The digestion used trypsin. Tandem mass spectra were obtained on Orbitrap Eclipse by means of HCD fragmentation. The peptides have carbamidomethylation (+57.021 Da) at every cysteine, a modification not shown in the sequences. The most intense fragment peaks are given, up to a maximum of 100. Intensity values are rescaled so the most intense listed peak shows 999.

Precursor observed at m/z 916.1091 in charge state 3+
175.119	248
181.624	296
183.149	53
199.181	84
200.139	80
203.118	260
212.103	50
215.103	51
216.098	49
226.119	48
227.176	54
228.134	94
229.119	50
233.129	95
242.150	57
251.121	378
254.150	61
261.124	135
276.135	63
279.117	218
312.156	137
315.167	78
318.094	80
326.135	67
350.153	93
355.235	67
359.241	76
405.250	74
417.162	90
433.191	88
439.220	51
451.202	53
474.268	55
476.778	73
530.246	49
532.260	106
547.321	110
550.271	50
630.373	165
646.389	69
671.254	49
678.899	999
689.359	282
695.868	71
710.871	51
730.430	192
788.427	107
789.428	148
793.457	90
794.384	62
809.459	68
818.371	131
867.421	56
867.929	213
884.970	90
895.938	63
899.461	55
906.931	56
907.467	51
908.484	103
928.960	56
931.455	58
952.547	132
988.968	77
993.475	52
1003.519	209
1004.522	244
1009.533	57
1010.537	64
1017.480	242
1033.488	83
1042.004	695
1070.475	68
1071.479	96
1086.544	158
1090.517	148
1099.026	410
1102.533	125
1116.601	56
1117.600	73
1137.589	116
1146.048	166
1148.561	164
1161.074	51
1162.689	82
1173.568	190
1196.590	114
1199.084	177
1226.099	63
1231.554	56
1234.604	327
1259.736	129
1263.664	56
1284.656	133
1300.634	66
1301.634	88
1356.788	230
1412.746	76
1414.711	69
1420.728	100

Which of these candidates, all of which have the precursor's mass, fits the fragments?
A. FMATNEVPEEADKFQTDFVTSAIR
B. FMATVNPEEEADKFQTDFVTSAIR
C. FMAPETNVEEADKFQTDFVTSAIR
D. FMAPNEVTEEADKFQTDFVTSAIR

B

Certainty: almost certain
Peak identities:
y1 +R 175.119
y3 +AI 359.241
y5 +TS 547.321
y6 +V 646.389
y7 +F 793.457
y8 +D 908.484
y9 +T 1009.533
y10 +Q 1137.589
y11 +F 1284.656
y12 +K 1412.746
y16++ 928.960
y17++ +E 993.475
y18++ +P 1042.004
y19++ +N 1099.026
y20++ +V 1148.561
y21++ +T 1199.084
y22++ +A 1234.604
b2 +FM 279.117
b3 +A 350.153
b4 +T 451.202
b5 +V 550.271
y18-NH3++ 1033.488
y19-NH3++ 1090.517
y22-NH3++ 1226.099
b4-H2O 433.191
b5-H2O 532.260
a2 251.121
internal-TVN 315.167
internal-PEEEAD 671.254
y9 iso1 1010.537